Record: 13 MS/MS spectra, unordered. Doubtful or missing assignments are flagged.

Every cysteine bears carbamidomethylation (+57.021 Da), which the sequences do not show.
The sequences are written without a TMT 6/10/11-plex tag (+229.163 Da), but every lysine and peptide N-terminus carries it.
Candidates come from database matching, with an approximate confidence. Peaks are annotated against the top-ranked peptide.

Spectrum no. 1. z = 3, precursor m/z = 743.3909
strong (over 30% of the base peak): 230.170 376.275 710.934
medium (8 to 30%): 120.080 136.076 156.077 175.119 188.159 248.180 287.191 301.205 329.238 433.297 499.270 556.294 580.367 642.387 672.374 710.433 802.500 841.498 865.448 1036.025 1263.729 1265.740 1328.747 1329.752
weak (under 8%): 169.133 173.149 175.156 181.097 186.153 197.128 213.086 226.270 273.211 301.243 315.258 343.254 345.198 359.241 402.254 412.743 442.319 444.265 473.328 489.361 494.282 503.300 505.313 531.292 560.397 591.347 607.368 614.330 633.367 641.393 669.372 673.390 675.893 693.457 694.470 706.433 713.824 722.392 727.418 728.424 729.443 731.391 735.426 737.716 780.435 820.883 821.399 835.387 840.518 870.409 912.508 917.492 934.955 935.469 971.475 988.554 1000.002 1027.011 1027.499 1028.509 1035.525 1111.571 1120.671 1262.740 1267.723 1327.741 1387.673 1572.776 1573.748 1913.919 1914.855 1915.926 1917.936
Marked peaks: imm(F) 120.080 | cleaved tag 230.170 | b1 287.191 | y1 376.275 | y2 489.361 | b3 499.270 | b4 556.294 | y3 560.397 | b5 669.372 | p-NH3+++ 737.716 | y5 802.500 | y14++ 865.448 | y16++ 971.475 | y8 1111.571
Plausible peptides:
1. GPDGLTAFEATDNQAIK with a sodium ion in place of a proton (+21.982 Da) (unlocalised) [90%]

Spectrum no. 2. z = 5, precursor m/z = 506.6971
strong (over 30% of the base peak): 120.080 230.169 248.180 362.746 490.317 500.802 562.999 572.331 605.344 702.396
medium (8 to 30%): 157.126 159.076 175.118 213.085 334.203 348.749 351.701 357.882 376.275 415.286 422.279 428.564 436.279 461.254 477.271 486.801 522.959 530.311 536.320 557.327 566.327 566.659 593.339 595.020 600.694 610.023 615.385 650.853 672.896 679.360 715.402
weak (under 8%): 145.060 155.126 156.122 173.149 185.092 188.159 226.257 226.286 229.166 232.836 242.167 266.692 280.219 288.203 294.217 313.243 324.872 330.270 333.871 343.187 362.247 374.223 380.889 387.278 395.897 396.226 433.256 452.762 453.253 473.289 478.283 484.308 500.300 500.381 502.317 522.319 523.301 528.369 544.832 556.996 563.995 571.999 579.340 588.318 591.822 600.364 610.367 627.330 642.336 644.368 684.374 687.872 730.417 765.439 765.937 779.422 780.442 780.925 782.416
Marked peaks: imm(F) 120.080 | int(PD-CO) 185.092 | int(PD) 213.085 | cleaved tag 230.169 | b2+++ 242.167 | b1++ 294.217 | b4+++ 334.203 | y4-NH3++ 343.187 | y4++ 351.701 | b5+++ 357.882 | b2++ 362.746 | y1 376.275 | b6+++ 395.897 | int(GK) 415.286 | b3++ 436.279 | y2-NH3 473.289 | y2 490.317 | b4++ 500.802 | int(GKL) 528.369 | int(N(deam)GK) 530.311 | b5++ 536.320 | b9+++ 572.331 | y3-NH3 588.318 | b6++ 593.339 | y3 605.344 | b10+++ 610.023 | y7++ 615.385 | b7-NH3++ 642.336 | b7++ 650.853 | y8++ 672.896 | b8++ 679.360 | y4 702.396 | y10++ 765.439 | y10++ M+1 765.937
Plausible peptides:
1. KHFEANN(deam)GKLPDNK [99%]
Molecular formula: C102[13C]16H189N25[15N]4O31
Theoretical neutral mass: 2528.4522 Da
Order not shown by the fragments: none

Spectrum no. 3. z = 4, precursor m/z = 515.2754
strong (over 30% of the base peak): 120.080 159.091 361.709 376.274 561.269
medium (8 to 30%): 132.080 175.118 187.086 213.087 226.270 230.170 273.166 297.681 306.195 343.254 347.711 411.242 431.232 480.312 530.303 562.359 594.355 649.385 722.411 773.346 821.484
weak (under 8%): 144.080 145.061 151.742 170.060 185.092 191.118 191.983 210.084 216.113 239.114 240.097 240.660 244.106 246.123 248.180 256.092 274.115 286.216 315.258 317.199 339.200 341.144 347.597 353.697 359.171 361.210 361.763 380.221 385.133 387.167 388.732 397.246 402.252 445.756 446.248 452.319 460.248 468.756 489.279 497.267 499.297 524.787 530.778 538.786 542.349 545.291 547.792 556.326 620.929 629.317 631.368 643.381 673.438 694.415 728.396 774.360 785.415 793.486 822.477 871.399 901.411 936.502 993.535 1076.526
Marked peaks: imm(W) 159.091 | cleaved tag 230.170 | b2++ 240.660 | y2-NH3++ 273.166 | b3++ 297.681 | a1 315.258 | b1 343.254 | b4++ 361.709 | y1 376.274 | b5++ 411.242 | a2 452.319 | b6-NH3++ 460.248 | b6++ 468.756 | b2 480.312 | b7++ 497.267 | b8-H2O++ 538.786 | b8++ 547.792 | y2 562.359 | b3 594.355 | y3-H2O 631.368 | y3 649.385 | a4 694.415 | b4 722.411 | a5 793.486 | b5 821.484 | b6 936.502 | b7 993.535
Plausible peptides:
1. LHNQVN(deam)GTEWSWK [99%]
Molecular formula: C88[13C]8H142N22[15N]2O26
Theoretical neutral mass: 2057.0736 Da
Order not shown by the fragments: E9-W10

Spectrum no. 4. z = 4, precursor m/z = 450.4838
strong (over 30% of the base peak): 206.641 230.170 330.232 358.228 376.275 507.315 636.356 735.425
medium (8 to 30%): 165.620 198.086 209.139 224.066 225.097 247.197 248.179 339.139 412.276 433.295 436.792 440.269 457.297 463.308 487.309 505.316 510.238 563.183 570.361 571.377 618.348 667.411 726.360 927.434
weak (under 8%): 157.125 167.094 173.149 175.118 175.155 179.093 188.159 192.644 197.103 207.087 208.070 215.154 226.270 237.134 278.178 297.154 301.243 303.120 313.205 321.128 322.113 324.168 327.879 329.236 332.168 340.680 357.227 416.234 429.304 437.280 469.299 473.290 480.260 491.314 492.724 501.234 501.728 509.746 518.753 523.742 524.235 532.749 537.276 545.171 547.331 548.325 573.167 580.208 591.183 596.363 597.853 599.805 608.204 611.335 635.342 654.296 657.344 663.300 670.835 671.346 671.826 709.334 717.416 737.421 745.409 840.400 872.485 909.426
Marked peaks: int(SH-CO) 197.103 | int(SH-H2O) 207.087 | int(HV-CO) 209.139 | int(SH) 225.097 | cleaved tag 230.170 | int(HV) 237.134 | int(NSH-H2O) 321.128 | int(SHV) 324.168 | a1 330.232 | int(NSH) 339.139 | b1 358.228 | y1 376.275 | a2 429.304 | b2-NH3 440.269 | b2 457.297 | y6++ 480.260 | y2 507.315 | b8-H2O++ 523.742 | b8-NH3++ 524.235 | b8++ 532.749 | b4 611.335 | y3-H2O 618.348 | y3 636.356 | y10-NH3++ 663.300 | b5-NH3 709.334 | y4-H2O 717.416 | b5 726.360 | y4 735.425 | b6 840.400 | y5 872.485 | b7-H2O 909.426 | b7 927.434
Plausible peptides:
1. QVD(-h2o)GDNSHVEMK [65%]
2. QVDGD(-h2o)NSHVEMK [25%]

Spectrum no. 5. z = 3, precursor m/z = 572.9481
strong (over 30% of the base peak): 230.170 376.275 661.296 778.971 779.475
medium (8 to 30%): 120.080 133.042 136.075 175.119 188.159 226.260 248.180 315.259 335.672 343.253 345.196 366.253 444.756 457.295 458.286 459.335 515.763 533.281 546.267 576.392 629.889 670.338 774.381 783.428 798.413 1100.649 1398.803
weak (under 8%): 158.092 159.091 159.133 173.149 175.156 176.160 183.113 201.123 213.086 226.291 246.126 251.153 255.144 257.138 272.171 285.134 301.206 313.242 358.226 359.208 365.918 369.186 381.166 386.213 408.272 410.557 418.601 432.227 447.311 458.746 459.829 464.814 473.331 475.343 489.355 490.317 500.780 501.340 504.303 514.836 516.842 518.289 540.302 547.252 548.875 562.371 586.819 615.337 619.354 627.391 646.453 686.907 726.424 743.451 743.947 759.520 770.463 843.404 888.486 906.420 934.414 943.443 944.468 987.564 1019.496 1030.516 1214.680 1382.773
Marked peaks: imm(F) 120.080 | imm(C(cam)) 133.042 | y1-NH3 158.092 | y1 175.119 | cleaved tag 230.170 | y2-NH3 255.144 | y2 272.171 | y5++ 335.672 | b1 345.196 | y3-NH3 369.186 | y3 386.213 | b2 432.227 | y4 533.281 | b3 546.267 | b4 661.296 | y5 670.338 | b5 774.381 | y6 783.428 | a6 906.420 | b6 934.414 | y7 943.443
Plausible peptides:
1. DSNN(deam)LCLHFNPR [70%]
2. DSN(deam)NLCLHFNPR [30%]

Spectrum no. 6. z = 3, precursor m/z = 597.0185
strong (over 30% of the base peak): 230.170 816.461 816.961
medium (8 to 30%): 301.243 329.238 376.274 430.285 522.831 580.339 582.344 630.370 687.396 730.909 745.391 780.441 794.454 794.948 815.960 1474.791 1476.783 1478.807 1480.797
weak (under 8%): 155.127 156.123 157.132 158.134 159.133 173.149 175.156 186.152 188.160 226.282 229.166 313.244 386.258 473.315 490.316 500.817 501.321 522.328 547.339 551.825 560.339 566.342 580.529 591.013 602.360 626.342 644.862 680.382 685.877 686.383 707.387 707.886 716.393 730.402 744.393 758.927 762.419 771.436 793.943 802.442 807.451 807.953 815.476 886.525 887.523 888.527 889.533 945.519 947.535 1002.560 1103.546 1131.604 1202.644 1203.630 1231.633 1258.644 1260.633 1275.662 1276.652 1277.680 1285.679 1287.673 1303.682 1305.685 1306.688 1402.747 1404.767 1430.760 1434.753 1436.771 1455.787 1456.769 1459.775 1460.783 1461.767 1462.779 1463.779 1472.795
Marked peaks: cleaved tag 230.170 | a1 301.243 | b1 329.238 | y1 376.274 | b2 430.285 | y2 490.316 | b3 501.321 | y6++ 522.831 | y3 547.339 | b6++ 551.825 | b7++ 580.339 | p-H2O+++ 591.013 | b4 630.370 | y8++ 644.862 | y9++ 680.382 | y5 687.396 | b10++ 707.387 | y10++ 730.909 | b5 745.391
Plausible peptides:
1. VTAEDKGT(-h2o)GNK [85%]
2. something unlisted [15%]
Molecular formula: C69[13C]12H136N17[15N]3O24
Theoretical neutral mass: 1788.0350 Da
Order not shown by the fragments: none

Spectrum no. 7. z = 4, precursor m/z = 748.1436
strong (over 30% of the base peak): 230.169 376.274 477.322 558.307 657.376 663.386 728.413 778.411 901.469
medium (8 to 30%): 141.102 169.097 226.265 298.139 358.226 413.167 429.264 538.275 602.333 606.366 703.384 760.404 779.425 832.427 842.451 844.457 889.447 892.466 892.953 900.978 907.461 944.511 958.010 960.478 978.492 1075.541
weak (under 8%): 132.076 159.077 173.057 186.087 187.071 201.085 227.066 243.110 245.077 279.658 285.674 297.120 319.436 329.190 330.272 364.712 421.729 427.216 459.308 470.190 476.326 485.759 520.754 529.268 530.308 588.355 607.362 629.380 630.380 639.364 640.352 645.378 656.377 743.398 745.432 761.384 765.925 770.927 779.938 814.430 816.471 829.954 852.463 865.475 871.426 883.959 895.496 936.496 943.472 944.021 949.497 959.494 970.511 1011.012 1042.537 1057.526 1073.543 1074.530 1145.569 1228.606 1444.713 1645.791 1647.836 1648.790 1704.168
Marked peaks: int(PA-CO) 141.102 | int(GE-CO) 159.077 | int(PA) 169.097 | int(N(deam)G) 173.057 | int(AN) 186.087 | int(GE) 187.071 | int(AE) 201.085 | int(ED-H2O) 227.066 | cleaved tag 230.169 | int(NQ) 243.110 | int(ED) 245.077 | int(PAE) 298.139 | b1 358.226 | y1 376.274 | int(PAEN(deam)) 413.167 | b2 429.264 | y2-H2O 459.308 | int(PAEN(deam)G) 470.190 | y2 477.322 | y8-H2O++ 529.268 | a3 530.308 | y8++ 538.275 | b3 558.307 | y3-H2O 588.355 | int(KED) 602.333 | y3 606.366 | a4 629.380 | b4-H2O 639.364 | b4-NH3 640.352 | y4-H2O 645.378 | b4 657.376 | y4 663.386 | int(TKED) 703.384 | b5 728.413 | y5-H2O 760.404 | y5-NH3 761.384 | b10-NH3++ 770.927 | y5 778.411 | b10++ 779.425 | b6 842.451 | y6-H2O 889.447 | b12-H2O++ 892.466 | b12-NH3++ 892.953 | b12++ 901.469 | y6 907.461 | b13-NH3++ 949.497 | b13++ 958.010 | y7-H2O 960.478 | b7 970.511 | y7 978.492 | y8-H2O 1057.526 | y8 1075.541
Plausible peptides:
1. QAEVANQETKEDLPAEN(deam)GETK [99%]
Molecular formula: C118[13C]12H212N29[15N]3O47
Theoretical neutral mass: 2988.5496 Da
Order not shown by the fragments: E8-K10, E11-D12

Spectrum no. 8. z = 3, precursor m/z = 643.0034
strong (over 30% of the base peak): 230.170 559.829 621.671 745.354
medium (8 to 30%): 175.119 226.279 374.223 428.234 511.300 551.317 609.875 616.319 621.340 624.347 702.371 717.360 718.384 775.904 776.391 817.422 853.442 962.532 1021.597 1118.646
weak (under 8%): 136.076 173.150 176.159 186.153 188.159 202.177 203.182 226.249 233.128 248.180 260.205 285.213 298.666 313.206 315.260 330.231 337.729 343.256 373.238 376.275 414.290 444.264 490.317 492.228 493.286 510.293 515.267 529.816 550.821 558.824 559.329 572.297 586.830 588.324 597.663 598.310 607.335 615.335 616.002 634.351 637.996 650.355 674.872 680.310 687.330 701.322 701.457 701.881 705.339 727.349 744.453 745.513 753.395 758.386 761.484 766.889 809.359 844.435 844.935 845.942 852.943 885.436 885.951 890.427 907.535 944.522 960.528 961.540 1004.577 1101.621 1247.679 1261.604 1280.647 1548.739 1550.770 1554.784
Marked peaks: imm(Y) 136.076 | cleaved tag 230.170 | y3++ 337.729 | b2-CH4SO 428.234 | b2 492.228 | y6++ 511.300 | b3-CH4SO 515.267 | y7-H2O++ 550.821 | y7-NH3++ 551.317 | y7++ 559.829 | y8-H2O++ 615.335 | p-CH4SO+++ 621.671 | y8++ 624.347 | y9++ 674.872 | b4 680.310 | y10++ 718.384 | y4-NH3 744.453 | b5-CH4SO 745.354 | y4 761.484 | y11-H2O++ 766.889 | y11++ 775.904 | b5 809.359 | y5-NH3 907.535 | y6-NH3 1004.577 | y6 1021.597 | y7-NH3 1101.621 | y7 1118.646 | y8 1247.679
Plausible peptides:
1. M(ox)DSTEPPYSQKR(me) [30%]
2. something unlisted [70%]

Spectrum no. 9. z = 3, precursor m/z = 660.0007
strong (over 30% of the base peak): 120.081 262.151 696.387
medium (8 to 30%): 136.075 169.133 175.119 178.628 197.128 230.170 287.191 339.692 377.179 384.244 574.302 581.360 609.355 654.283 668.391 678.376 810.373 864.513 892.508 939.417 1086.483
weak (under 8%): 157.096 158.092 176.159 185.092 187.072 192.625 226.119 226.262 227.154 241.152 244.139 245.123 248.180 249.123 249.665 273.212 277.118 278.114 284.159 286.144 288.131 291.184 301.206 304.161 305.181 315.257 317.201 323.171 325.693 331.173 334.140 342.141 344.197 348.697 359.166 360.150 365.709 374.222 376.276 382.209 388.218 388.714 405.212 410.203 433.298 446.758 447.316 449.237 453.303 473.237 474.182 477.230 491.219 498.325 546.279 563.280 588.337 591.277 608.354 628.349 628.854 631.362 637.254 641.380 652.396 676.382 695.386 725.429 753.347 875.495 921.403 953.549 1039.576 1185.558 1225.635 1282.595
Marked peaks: imm(F) 120.081 | imm(Y) 136.075 | int(GV) 157.096 | y1-NH3 158.092 | int(PV-CO) 169.133 | y1 175.119 | int(SP) 185.092 | int(EG) 187.072 | int(PV) 197.128 | int(PQ) 226.119 | cleaved tag 230.170 | y2-H2O 244.139 | y2-NH3 245.123 | int(FE-CO) 249.123 | y2 262.151 | int(FE) 277.118 | int(YN) 278.114 | int(SPV) 284.159 | b1 287.191 | int(PPQ) 323.171 | int(FEG) 334.140 | int(PVF) 344.197 | y3-H2O 359.166 | y3-NH3 360.150 | y3 377.179 | b2 384.244 | int(PPQS) 410.203 | a3 453.303 | int(PVFE) 473.237 | y4 491.219 | a4 581.360 | b4 609.355 | y5-NH3 637.254 | y5 654.283 | a5 668.391 | b5-H2O 678.376 | b5 696.387 | y6 753.347 | y7 810.373 | a7 864.513 | b7 892.508 | y8-H2O 921.403 | y8 939.417 | b8 1039.576 | y9 1086.483 | y10 1185.558 | b10 1225.635 | y11 1282.595
Plausible peptides:
1. GPPQSPVFEGVYNN(deam)SR [99%]
Molecular formula: C85[13C]4H133N22[15N]O28
Theoretical neutral mass: 1976.9795 Da
Order not shown by the fragments: P3-Q4

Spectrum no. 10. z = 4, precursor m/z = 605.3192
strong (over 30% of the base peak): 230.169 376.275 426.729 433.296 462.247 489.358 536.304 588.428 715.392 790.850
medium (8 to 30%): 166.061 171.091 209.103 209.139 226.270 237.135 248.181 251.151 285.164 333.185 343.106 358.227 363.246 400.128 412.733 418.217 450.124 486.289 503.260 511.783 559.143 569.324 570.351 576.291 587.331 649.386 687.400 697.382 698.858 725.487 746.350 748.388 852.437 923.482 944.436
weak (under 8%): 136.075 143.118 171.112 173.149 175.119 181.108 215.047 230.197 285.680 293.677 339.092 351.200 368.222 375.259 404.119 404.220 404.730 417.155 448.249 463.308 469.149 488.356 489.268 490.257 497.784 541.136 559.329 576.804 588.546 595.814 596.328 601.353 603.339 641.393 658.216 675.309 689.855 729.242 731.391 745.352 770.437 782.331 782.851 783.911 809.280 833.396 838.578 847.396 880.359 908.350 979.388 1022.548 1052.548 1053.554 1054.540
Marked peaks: int(AV-CO) 143.118 | int(AV) 171.112 | int(HA-CO) 181.108 | int(HA) 209.103 | int(HV-CO) 209.139 | cleaved tag 230.169 | int(HV) 237.135 | int(IH) 251.151 | b1 358.227 | y4++ 363.246 | y1 376.275 | b5-NH3++ 418.217 | b5++ 426.729 | b6++ 462.247 | b2 486.289 | y2 489.358 | b7-NH3++ 503.260 | b7++ 511.783 | a3 559.329 | b3-H2O 569.324 | b3 587.331 | y3 588.428 | b9++ 595.814 | a4 687.400 | y10-H2O++ 689.855 | b4-H2O 697.382 | y10++ 698.858 | b4 715.392 | y4 725.487 | y11++ 748.388 | b12-NH3++ 782.331 | y12++ 783.911 | b12++ 790.850 | y5 838.578 | b13++ 847.396 | b5 852.437 | b6 923.482 | b7 1022.548
Plausible peptides:
1. QQTQHAVE(-h2o)GDCDIHVLK [40%]
2. QQTQHAVEGD(-h2o)CDIHVLK [25%]
3. QQTQHAVEGDCD(-h2o)IHVLK [25%]

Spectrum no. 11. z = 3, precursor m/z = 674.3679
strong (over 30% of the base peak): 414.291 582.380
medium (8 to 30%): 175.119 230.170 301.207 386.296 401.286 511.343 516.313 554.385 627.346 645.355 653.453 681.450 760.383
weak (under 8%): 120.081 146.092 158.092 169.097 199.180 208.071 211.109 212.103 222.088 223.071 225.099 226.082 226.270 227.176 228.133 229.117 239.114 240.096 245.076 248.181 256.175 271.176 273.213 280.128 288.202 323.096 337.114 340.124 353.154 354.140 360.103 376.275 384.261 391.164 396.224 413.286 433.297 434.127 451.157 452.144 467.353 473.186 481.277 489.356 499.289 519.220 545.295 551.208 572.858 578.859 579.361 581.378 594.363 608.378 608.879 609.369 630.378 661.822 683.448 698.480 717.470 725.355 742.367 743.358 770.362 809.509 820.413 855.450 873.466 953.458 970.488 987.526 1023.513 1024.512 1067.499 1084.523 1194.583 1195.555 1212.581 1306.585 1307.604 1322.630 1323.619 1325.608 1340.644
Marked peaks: y1-NH3 158.092 | int(PA) 169.097 | y1 175.119 | int(LI-CO) 199.180 | int(N(-nh3)L) 211.109 | int(LI) 227.176 | int(VQ) 228.133 | int(LD) 229.117 | cleaved tag 230.170 | int(DE) 245.076 | y2-NH3 271.176 | a1 273.213 | y2 288.202 | b1 301.207 | int(QNN(-nh3)) 340.124 | int(DED) 360.103 | y3-NH3 384.261 | a2 386.296 | int(PAVQ) 396.224 | y3 401.286 | b2 414.291 | int(LDED) 473.186 | y4-NH3 499.289 | b3 511.343 | y4 516.313 | a4 554.385 | b4 582.380 | y5-H2O 627.346 | y5 645.355 | a5 653.453 | y11-H2O++ 661.822 | b5 681.450 | y6-H2O 742.367 | y6-NH3 743.358 | y6 760.383 | b6 809.509 | y7-H2O 855.450 | y7 873.466 | y8-NH3 953.458 | y8 970.488 | y9-NH3 1067.499 | y9 1084.523 | y10-H2O 1194.583 | y10-NH3 1195.555 | y10 1212.581 | y11-H2O 1322.630 | y11-NH3 1323.619 | y11 1340.644
Plausible peptides:
1. ALPAVQQNN(-nh3)LDEDLIR [60%]
2. ALPAVQQN(-nh3)NLDEDLIR [15%]
3. something unlisted [25%]

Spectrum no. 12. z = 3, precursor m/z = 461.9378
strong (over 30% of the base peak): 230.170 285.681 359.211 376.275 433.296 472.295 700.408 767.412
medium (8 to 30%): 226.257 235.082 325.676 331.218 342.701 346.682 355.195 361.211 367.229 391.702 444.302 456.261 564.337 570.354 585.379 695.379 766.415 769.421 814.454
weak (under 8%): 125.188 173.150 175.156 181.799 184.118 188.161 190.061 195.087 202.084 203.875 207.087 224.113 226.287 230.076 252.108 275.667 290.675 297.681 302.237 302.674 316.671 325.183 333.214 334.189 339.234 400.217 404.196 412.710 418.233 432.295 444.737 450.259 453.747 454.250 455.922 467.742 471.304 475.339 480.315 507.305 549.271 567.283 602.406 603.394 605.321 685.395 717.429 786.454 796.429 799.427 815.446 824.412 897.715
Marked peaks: int(HG) 195.087 | int(NH-CO) 224.113 | int(N(deam)N) 230.076 | cleaved tag 230.170 | int(NH) 252.108 | y3++ 285.681 | a1 331.218 | y4-NH3++ 334.189 | y4++ 342.701 | b1 359.211 | y1 376.275 | y5-NH3++ 391.702 | y5++ 400.217 | y2 433.296 | a2 444.302 | p-NH3+++ 456.261 | b6-NH3++ 467.742 | b2 472.295 | y3 570.354 | b3 585.379 | b4 700.408 | a5 786.454 | y5 799.427 | b5 814.454
Plausible peptides:
1. EILN(deam)NHGK [98%]
Molecular formula: C55[13C]8H104N14[15N]2O18
Theoretical neutral mass: 1382.7924 Da
Order not shown by the fragments: none

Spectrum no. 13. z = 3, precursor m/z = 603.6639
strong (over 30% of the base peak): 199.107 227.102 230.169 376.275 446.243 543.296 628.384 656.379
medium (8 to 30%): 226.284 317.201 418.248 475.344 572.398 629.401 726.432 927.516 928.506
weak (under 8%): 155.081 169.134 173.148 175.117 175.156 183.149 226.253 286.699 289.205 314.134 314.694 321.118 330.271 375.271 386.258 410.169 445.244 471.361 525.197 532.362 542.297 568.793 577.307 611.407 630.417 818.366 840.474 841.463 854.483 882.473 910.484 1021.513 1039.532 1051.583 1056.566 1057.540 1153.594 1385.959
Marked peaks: int(GP) 155.081 | int(EP-CO) 199.107 | int(EP) 227.102 | cleaved tag 230.169 | y3++ 286.699 | a1 289.205 | int(PES) 314.134 | b1 317.201 | y1 376.275 | a2 418.248 | b2 446.243 | y2 475.344 | b3 543.296 | y9-NH3++ 568.793 | y3 572.398 | y9++ 577.307 | y4-H2O 611.407 | a4 628.384 | b4 656.379 | y5 726.432 | y6 840.474 | a6 854.483 | b6 882.473 | y7-NH3 910.484 | y9 1153.594
Plausible peptides:
1. SEPIPESND(-h2o)GPVK [75%]
2. SEPIPES(-h2o)NDGPVK [10%]
3. something unlisted [15%]

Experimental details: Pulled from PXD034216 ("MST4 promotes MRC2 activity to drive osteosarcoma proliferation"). The sample is from Homo sapiens. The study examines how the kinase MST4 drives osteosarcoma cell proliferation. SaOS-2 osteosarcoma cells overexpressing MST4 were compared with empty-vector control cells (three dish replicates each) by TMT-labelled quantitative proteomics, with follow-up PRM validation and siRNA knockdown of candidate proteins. The sample: strain: SaOS-2; material: osteosarcoma cells; tmt mix: MST4 overexpression and empty vector control, three replicates each. The protease used was trypsin. Instrument: Orbitrap Fusion, HCD.